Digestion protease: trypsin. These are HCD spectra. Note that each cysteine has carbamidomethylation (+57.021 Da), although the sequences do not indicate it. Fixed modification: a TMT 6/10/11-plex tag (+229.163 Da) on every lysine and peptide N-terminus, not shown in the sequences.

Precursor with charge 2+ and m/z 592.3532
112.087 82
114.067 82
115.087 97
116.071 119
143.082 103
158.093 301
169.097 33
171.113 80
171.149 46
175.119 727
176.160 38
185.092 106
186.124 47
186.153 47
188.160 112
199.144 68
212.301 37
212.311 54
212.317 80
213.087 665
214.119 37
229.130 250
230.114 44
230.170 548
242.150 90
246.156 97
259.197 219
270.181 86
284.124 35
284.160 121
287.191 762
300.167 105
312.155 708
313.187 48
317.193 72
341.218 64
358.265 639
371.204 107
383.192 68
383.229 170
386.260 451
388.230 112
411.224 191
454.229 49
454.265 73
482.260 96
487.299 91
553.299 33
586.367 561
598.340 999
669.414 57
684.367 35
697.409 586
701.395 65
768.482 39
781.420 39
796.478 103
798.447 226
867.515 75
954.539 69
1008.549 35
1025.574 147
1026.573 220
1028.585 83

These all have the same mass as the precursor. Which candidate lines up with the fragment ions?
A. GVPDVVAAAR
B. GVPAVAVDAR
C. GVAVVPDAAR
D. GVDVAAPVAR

Choice A, GVPDVVAAAR.

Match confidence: 0.99
Fragment annotation: 112.087: Imm-R-NH3, 115.087: int(AA-CO), 143.082: int(AA), 158.093: y1-NH3, 171.113: int(VA), 171.149: int(VV-CO), 175.119: y1, 185.092: int(PD-CO), 199.144: int(VV), 213.087: int(PD), 214.119: int(AAA), 229.130: y2-NH3, 230.170: cleaved tag, 242.150: int(VAA), 246.156: y2, 259.197: a1, 270.181: int(VVA), 287.191: b1, 300.167: y3-NH3, 312.155: int(VPD), 313.187: int(VAAA), 317.193: y3, 341.218: int(VVAA), 358.265: a2, 371.204: y4-NH3, 386.260: b2, 388.230: y4, 411.224: int(VPDV), 482.260: int(PDVVA), 487.299: y5, 553.299: int(PDVVAA), 586.367: y6, 598.340: b4, 669.414: a5, 684.367: y7-NH3, 697.409: b5, 701.395: y7, 768.482: a6, 781.420: y8-NH3, 796.478: b6, 798.447: y8, 867.515: b7